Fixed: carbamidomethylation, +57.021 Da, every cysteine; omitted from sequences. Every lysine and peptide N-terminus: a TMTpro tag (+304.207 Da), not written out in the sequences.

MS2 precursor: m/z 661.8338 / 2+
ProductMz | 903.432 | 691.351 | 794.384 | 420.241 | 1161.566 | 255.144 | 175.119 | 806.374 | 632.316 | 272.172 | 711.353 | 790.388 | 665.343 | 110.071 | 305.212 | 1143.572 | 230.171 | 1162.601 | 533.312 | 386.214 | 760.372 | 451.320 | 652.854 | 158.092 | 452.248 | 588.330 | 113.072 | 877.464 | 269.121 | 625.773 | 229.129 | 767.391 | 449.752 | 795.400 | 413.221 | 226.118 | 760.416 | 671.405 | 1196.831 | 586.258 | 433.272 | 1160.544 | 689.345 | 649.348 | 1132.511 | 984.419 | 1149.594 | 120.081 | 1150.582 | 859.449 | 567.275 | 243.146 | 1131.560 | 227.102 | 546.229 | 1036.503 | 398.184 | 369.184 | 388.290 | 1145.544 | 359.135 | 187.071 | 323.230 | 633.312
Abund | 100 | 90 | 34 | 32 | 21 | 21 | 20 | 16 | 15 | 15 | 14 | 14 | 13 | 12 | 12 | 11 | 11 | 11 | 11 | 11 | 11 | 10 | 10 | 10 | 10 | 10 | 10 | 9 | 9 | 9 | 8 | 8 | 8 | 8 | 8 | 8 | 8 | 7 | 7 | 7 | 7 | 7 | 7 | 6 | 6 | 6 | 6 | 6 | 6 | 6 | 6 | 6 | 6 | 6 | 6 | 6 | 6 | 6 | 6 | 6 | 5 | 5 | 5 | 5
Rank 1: DPN[Deamidated]GTFNPR
Match confidence: 99%
Modified residues: deamidation on N3 | Elemental formula: C51[13C]7H88N14[15N]2O19 | Precursor error: -4.3 ppm | Explained intensity: 47% | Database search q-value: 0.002 | Protein's organism: Homo sapiens | Observed mass: 1321.653 Da | Order not fixed by the main ion series: none
Peak annotations:
120.081  imm(F)
158.092  y1-17
175.119  y1
255.144  y2-17
272.172  y2
305.212  cleaved tag
369.184  y3-17
386.214  y3
420.241  b1
632.316  b3
689.345  b4
691.351  y6
790.388  b5
806.374  y7
903.432  y8

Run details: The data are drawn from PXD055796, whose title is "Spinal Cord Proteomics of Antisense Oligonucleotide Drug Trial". Source organism: Homo sapiens. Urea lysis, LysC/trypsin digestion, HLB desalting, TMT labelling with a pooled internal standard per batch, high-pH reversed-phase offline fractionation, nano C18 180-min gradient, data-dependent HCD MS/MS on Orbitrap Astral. Sample details: run type: fraction series; material: spinal cord tissue; extract: high-pH reversed-phase peptide fraction; fraction: 43. Protease: trypsin. Run on Orbitrap Astral, fragmented with HCD.